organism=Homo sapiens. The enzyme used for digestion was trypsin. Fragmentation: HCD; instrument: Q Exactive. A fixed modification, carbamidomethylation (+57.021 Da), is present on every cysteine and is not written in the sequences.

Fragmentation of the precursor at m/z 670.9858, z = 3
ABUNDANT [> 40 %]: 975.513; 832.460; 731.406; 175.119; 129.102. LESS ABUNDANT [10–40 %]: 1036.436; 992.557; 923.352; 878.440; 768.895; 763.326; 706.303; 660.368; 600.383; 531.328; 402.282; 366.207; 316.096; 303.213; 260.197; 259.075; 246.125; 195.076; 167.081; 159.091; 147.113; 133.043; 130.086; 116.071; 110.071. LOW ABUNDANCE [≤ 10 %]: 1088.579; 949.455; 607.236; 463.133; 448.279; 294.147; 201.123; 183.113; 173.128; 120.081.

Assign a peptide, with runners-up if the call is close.
* KM(+15.99)EDSVGCLE(+14.02)TAEEVKR (90%)

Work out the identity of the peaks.
175.119 -> y1 +R; 303.213 -> y2 +K; 402.282 -> y3 +V; 531.328 -> y4 +E; 660.368 -> y5 +E; 731.406 -> y6 +A; 366.207 -> y6++; 832.460 -> y7 +T; 975.513 -> y8 +E(+14.02); 1088.579 -> y9 +L; 607.236 -> b5; 706.303 -> b6 +V; 763.326 -> b7 +G; 923.352 -> b8 +C; 1036.436 -> b9 +L; 133.043 -> imm(C(cam))

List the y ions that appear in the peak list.
y1, y2, y3, y4, y5, y6, y7, y8 and y9.

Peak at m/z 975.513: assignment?
That's y8 at m/z 975.513, in other words the last 8 residues (ETAEEVKR), charge 1+.

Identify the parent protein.
Myosin-9 (MYH9, P35579), residues 1372 to 1388.

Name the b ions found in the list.
b5, b6, b7, b8 and b9.